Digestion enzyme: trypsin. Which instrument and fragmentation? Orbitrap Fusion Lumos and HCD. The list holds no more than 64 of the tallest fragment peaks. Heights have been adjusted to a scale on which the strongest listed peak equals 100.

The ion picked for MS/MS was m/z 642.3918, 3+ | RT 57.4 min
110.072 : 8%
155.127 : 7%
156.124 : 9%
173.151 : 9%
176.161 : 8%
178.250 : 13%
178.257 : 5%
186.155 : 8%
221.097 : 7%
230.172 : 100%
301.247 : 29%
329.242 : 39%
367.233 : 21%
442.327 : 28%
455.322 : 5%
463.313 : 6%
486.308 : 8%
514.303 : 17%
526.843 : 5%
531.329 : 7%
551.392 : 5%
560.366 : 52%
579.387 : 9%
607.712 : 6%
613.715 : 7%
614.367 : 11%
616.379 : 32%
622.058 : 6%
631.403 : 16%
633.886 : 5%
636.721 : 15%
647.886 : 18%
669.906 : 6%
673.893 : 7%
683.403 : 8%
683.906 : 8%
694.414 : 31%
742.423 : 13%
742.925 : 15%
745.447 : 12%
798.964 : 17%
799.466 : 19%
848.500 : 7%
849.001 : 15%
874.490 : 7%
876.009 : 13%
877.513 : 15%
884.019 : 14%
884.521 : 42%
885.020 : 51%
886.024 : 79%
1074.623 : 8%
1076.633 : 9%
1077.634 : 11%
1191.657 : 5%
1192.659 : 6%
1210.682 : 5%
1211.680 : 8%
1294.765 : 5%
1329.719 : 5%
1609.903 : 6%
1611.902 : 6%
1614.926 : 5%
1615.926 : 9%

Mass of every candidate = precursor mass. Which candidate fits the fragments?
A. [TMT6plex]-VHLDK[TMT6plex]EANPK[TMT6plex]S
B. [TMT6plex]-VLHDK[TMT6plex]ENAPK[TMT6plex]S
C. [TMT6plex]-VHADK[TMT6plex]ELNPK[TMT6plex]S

Best fit: B
How many b and y ions does each candidate match? 11 for A, 16 for B and 5 for C.

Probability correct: 0.99
Interpreted peaks:
110.072  immonium H
230.172  cleaved tag
301.247  a(1)+
329.242  b(1)+
442.327  b(2)+
463.313  y(2)+
551.392  a(3)+
560.366  y(3)+
579.387  b(3)+
616.379  y(7)++
631.403  y(4)+
636.721  prec-NH3+++
647.886  b(7)++
673.893  y(8)++
683.403  b(8)++
683.906  b(8)++ isotope
694.414  b(4)+
742.423  y(9)++
742.925  y(9)++ isotope
745.447  y(5)+
798.964  y(10)++
799.466  y(10)++ isotope
874.490  y(6)+
1294.765  b(7)+